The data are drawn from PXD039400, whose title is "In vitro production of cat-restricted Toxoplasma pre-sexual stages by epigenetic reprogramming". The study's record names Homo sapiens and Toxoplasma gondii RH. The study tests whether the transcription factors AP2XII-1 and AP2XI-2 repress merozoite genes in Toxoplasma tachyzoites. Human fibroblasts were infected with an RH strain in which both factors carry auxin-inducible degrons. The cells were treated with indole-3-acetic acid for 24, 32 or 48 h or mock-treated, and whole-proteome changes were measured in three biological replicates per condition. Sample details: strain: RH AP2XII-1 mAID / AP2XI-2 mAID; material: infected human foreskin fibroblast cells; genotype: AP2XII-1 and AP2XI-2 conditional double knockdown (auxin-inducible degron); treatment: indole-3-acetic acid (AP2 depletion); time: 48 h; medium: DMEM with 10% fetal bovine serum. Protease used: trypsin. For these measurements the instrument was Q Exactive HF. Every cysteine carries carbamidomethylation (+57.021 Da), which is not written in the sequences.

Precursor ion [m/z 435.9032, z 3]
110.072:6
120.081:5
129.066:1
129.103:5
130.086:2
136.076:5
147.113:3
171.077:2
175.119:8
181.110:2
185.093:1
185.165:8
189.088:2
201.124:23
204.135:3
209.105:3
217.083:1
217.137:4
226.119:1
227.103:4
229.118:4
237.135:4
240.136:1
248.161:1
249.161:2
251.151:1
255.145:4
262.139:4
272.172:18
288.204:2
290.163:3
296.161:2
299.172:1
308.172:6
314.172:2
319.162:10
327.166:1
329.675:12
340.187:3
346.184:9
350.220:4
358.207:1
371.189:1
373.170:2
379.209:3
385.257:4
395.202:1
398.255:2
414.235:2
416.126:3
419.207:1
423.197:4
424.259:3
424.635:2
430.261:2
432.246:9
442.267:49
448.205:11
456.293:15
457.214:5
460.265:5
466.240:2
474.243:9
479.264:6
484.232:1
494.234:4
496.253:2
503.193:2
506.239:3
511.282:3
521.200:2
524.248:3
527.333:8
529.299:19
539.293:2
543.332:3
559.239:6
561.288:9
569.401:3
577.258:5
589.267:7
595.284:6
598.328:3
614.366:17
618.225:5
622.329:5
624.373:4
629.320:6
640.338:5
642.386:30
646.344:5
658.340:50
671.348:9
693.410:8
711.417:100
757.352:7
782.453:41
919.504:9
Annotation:
- y(7), 711.417
- y(8), 782.453
- y(2), 272.172
- y(6), 614.366
- y(4), 456.293
- y(9), 919.504
- y(7)-H2O, 693.410
- y(5), 527.333
- y(1), 175.119
- internal GIH, 308.172
- imm(H), 110.072
- b(6), 595.284
- y(9)²⁺, 460.265
- y(2)-NH3, 255.145
- y(3), 385.257
- internal DGIH, 423.197
- b(5)-H2O, 506.239
- b(5), 524.248
- internal GIHA, 379.209
- a(2), 189.088
- a(5), 496.253
- y(6)-NH3²⁺, 299.172
- b(2), 217.083
- internal APSA, 327.166
Putative peptide: TDGIHAPSAALPR, 99%
Modified residues: none; Monoisotopic mass: 1304.6837 Da; Bond coverage: 10 of 12; Source protein: DEAD box protein 1 (TGRH88_023110, A0A7J6KGF0); Residues: 456-468; Organism: Toxoplasma gondii; Observed mass: 1304.688 Da